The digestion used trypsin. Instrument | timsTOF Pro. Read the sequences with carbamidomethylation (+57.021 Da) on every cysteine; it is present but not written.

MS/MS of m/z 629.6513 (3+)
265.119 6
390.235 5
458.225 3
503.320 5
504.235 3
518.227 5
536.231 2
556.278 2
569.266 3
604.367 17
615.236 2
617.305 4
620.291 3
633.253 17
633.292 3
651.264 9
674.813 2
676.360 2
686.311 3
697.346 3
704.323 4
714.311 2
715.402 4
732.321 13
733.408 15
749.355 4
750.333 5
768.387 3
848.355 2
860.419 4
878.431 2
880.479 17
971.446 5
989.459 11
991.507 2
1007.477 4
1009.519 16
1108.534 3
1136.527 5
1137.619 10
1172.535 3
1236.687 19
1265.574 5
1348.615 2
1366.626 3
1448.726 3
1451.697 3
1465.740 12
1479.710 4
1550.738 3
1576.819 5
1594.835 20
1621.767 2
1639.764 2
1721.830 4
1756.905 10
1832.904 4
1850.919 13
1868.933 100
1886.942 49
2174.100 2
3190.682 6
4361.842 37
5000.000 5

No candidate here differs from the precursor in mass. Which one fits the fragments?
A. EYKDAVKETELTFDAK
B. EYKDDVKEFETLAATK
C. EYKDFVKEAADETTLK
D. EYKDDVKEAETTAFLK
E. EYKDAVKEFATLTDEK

The answer is EYKDDVKEFETLAATK, option B.

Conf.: confident, 99%
Matched peaks: 265.119 a2+ | 390.235 y4+ | 458.225 KDDV internal | 503.320 y5+ | 504.235 b8++ | 518.227 b4-H2O+ | 536.231 b4+ | 569.266 b9-NH3++ | 604.367 y6+ | 633.253 b5-H2O+ | 633.292 b10-H2O++ | 651.264 b5+ | 676.360 y12++ | 715.402 y7-H2O+ | 732.321 b6-H2O+ | 733.408 y7+ | 749.355 b12++ | 750.333 b6+ | 860.419 b7-H2O+ | 878.431 b7+ | 880.479 y8+ | 989.459 b8-H2O+ | 991.507 y9-H2O+ | 1007.477 b8+ | 1009.519 y9+ | 1136.527 b9-H2O+ | 1137.619 y10+ | 1236.687 y11+ | 1265.574 b10-H2O+ | 1366.626 b11-H2O+ | 1448.726 y13-H2O+ | 1479.710 b12-H2O+ | 1550.738 b13-H2O+ | 1576.819 y14-H2O+ | 1594.835 y14+ | 1621.767 b14-H2O+ | 1886.942 precursor+